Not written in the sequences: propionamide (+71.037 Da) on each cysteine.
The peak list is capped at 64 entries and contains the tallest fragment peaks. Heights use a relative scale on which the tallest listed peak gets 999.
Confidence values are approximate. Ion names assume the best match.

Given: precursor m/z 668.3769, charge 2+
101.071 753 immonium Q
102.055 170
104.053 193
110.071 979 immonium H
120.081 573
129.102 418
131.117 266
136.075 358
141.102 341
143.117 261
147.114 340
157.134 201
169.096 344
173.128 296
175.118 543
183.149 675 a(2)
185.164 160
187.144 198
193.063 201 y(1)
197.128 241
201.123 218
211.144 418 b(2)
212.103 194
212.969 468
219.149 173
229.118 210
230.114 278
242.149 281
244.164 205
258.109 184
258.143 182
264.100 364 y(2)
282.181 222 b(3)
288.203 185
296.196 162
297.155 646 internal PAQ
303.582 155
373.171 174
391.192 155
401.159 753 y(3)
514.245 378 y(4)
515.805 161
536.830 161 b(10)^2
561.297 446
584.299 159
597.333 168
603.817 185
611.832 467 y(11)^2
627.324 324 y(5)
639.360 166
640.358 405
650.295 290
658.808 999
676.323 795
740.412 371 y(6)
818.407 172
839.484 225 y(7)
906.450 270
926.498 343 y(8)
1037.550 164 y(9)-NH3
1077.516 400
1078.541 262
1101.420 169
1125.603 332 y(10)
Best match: IPAQSVILLHAC (99%)
Mods: only the fixed ones
Chemical formula: C60H102N16O16S
Calculated mass: 1334.7380 Da
Mass error: +0.9 ppm
Backbone bonds with an ion: 11 of 11
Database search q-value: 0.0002
Protein: Aspartate aminotransferase, mitochondrial (GOT2, P12344)
Location: 201-212
Neutral mass: 1334.739 Da
Peptide ends: one end was not made by the enzyme
Residues the ladder does not order: none

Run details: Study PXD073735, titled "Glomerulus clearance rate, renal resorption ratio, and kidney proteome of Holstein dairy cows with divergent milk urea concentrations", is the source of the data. Organism of origin: Bos taurus. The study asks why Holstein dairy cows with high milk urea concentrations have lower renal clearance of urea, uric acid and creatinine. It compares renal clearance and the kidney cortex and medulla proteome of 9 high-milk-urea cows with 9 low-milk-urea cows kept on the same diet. The protease here was trypsin. For these measurements the instrument was Q Exactive HF.